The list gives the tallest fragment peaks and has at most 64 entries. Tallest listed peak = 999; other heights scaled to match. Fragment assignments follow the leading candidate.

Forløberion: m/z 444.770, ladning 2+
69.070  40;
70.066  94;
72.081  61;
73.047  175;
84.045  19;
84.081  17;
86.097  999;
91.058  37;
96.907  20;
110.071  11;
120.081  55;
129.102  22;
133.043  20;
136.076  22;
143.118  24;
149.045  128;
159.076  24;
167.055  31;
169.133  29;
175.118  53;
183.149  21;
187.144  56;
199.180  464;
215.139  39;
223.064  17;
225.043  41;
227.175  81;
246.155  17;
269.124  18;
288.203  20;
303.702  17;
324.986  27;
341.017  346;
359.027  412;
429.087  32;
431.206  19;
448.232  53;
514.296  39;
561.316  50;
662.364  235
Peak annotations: 175.118 is y1 +R, 288.203 is y2 +L, 448.232 is y3 +C[Carbamidomethyl], 561.316 is y4 +L, 662.364 is y5 +T, 227.175 is b2 +II, 431.206 is y3-17, 199.180 is a2, 187.144 is int IT-28, 215.139 is int IT, 86.097 is immonium L/I, 133.043 is immonium C(cam)
Putative peptide: IITLC[Carbamidomethyl]LR
Match probability: 0.99
PTMs: carbamidomethylation on C5
Molecular formula: C39H73N11O10S
Order not fixed by the main ion series: none

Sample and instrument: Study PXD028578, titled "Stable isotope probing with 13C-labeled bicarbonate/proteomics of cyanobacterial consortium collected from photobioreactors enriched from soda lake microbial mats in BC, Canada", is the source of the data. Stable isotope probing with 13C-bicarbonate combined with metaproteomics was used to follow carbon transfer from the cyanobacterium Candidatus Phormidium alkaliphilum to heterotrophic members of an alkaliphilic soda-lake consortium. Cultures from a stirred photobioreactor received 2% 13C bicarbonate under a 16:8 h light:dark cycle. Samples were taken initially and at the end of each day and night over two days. Recorded for this sample: organism: cyanobacterial consortium (Candidatus Phormidium alkaliphilum with heterotrophic bacteria); material: cell pellet; treatment: 13C-bicarbonate (2% 13C); setting: stirred photobioreactor, 16:8 h light:dark. The peptides come from proteins digested with trypsin. Run on Q Exactive, fragmented with HCD.